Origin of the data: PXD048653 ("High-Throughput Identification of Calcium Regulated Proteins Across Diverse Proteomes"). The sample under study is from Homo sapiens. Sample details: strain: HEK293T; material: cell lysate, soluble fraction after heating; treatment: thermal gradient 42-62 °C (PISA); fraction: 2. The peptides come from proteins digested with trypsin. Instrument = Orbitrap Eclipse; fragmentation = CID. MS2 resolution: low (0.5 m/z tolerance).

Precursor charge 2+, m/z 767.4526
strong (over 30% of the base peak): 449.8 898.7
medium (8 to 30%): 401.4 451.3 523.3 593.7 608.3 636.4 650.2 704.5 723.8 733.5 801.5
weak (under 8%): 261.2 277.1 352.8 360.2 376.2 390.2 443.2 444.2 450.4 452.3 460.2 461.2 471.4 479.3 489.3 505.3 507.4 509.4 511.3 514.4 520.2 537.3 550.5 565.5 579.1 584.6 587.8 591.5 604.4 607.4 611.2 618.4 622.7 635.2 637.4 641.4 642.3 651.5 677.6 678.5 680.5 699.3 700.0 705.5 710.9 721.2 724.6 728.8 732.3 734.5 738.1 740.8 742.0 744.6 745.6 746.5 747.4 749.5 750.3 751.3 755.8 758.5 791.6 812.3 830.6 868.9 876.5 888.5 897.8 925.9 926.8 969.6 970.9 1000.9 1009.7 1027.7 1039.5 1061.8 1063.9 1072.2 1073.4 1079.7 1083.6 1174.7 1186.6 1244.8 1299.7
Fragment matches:
ion	m/z
b3	360.2
y5^2+	401.4
y6^2+	449.8
y1	451.3
y1 13C	452.3
b4-H2O	489.3
b4	507.4
y7^2+	514.4
y2	550.5
y8^2+	587.8
y3	607.4
a5	608.3
b5-H2O	618.4
b5	636.4
y4	704.5
y4 13C	705.5
b6	733.5
b6 13C	734.5
parent-H2O^2+	758.5
y5	801.5
y6	898.7
y7	1027.7
b10	1083.6
y8	1174.7
Top hit: IFVFEPPPGVK(+304.21)
Confidence: 0.99
PTMs: a TMTpro tag on K11
Formula: C70[13C]7H117N13[15N]2O17
Matched intensity: 62%
Protein: Cytoplasmic dynein 1 heavy chain 1 (DYNC1H1, Q14204)
Position in protein: 4144-4154
Residues whose order the peaks leave open: I1-V3